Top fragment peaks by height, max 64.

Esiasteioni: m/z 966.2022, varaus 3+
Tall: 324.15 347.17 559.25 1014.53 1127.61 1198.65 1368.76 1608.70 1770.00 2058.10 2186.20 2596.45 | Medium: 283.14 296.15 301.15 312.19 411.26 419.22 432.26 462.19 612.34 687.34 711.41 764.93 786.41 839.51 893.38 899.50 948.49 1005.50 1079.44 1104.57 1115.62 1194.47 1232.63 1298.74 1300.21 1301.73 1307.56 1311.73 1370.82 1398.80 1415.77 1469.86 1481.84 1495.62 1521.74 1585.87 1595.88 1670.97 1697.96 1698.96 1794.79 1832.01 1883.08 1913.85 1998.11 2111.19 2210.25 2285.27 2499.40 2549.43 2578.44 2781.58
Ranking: {"DGKPTLVKPEHVNLGLAIDLVKPN[+0.9840]GDR": "almost certain, 99%"}
Modified residues: deamidation on N24; Calculated monoisotopic mass: 2895.5818 Da; Precursor error: +1.0 ppm; Explained intensity: 75%; Organism: Streptomyces rimosus
Peak annotations: {"b3-H2O": 283.14, "b3": 301.15, "internal PTL": 312.19, "y3": 347.17, "internal PTLV": 411.26, "y4": 462.19, "y5": 559.25, "b6": 612.34, "y6": 687.34, "b7": 711.41, "b14²⁺": 764.93, "y7": 786.41, "b8": 839.51, "y8": 899.50, "y9": 1014.53, "y10": 1127.61, "y11": 1198.65, "y24²⁺": 1298.74, "b12": 1301.73, "y12": 1311.73, "y13": 1368.76, "b13": 1415.77, "y14": 1481.84, "b15": 1585.87, "y15": 1595.88, "a16": 1670.97, "b16": 1698.96, "b17": 1770.00, "y17": 1832.01, "b18": 1883.08, "b19": 1998.11, "y19": 2058.10, "b20": 2111.19, "y20": 2186.20, "b21": 2210.25, "y21": 2285.27, "y23": 2499.40, "y24-H2O": 2578.44, "y24": 2596.45, "y26": 2781.58}

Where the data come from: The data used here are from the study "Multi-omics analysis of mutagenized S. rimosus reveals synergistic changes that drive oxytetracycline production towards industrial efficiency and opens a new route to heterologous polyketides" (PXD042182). Source organism: Streptomyces rimosus subsp. rimosus. Conditions of this sample: material: cells. Proteolysis was carried out with trypsin. The data come from Q Exactive HF. Where isotope peaks gave a fragment's charge, it was converted to its singly charged m/z.